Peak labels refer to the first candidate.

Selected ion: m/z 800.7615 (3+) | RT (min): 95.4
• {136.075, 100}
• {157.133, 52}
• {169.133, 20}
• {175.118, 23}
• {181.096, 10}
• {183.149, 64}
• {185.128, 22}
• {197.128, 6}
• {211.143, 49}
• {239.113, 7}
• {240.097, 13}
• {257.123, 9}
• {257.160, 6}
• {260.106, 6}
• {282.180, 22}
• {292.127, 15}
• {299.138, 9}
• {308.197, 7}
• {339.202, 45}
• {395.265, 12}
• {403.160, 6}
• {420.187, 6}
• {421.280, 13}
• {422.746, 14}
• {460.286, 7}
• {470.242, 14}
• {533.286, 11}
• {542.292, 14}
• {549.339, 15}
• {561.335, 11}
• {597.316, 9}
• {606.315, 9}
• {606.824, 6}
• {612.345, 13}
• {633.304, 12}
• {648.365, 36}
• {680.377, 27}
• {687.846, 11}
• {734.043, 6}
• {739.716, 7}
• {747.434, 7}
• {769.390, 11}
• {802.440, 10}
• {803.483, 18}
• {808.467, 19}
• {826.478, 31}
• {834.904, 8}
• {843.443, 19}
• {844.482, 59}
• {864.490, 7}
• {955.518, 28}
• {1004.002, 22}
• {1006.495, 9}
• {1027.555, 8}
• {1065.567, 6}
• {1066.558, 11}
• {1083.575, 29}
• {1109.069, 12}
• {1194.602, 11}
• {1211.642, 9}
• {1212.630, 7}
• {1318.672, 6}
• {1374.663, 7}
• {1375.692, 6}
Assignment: none found
Neutral mass: 2399.263 Da

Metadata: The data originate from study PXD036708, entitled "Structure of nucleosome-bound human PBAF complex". Species of origin: Homo sapiens. Conditions of this sample: strain: Expi293F; material: purified recombinant PBAF complex bound to acetylated nucleosome; treatment: DSS cross-linking with ADP-BeF3. Protein digestion was performed with trypsin. Mass spectrometer Q Exactive, fragmentation HCD.